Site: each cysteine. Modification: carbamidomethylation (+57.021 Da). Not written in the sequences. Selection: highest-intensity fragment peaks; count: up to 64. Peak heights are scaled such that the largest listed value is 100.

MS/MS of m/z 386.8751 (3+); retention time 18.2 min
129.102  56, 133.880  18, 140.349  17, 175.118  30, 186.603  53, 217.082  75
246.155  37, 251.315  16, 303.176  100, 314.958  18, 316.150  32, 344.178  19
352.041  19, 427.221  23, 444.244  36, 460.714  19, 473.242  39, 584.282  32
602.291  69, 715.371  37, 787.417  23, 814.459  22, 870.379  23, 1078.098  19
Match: KSEVIETS[Dehydrated]GAR
Estimated confidence: 75%
Next best: KSEVIET[Dehydrated]SGAR 10%
The doubt is over which residue is modified.
From protein: Ig-like domain-containing protein (BV898_04183, A0A1W0X3V1)
Residues: 14-24
Taxon: Hypsibius exemplaris
Precursor neutral mass: 1157.603 Da
Ions assigned under the best match: 175.118 [y1]; 186.603 [y4 2+]; 217.082 [internal SE]; 246.155 [y2]; 303.176 [y3]; 316.150 [internal SEV]; 344.178 [y10 3+]; 427.221 [b4-NH3]; 444.244 [b4]; 473.242 [y5]; 584.282 [y6-H2O]; 602.291 [y6]; 715.371 [y7]; 787.417 [b7]

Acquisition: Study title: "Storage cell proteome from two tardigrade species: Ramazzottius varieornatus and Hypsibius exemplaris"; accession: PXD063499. The study's record names Ramazzottius varieornatus and Hypsibius exemplaris. Protease: trypsin. Peptides were fragmented with HCD and the spectra were recorded on Orbitrap Exploris 480.